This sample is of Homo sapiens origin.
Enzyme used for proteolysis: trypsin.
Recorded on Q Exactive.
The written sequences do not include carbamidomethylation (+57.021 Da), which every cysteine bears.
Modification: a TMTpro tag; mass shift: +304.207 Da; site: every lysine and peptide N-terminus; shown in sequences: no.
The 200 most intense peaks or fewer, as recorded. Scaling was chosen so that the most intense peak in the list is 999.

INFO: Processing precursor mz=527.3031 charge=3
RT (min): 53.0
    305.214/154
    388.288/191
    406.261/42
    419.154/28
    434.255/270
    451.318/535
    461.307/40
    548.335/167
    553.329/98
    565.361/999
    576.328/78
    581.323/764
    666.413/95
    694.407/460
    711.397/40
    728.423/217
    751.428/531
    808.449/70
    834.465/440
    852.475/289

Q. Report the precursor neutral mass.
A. The neutral mass is 1578.887 Da, from (m/z − 1.00728) × 3.

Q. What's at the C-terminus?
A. Lysine, K.

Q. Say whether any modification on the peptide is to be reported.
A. Negative.

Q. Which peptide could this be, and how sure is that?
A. EFLGTYNK
Confidence: 99%

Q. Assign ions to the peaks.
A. cleaved tag 305.21, a1+ 406.26, b1+ 434.26, y1+ 451.32, y2-NH3+ 548.34, a2+ 553.33, y2+ 565.36, b2+ 581.32, a3+ 666.41, b3+ 694.41, y3-NH3+ 711.40, y3+ 728.42, b4+ 751.43, b5-H2O+ 834.47, b5+ 852.48

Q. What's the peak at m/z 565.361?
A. m/z 565.361 is y2+: the last 2 residues (NK), charge 1+.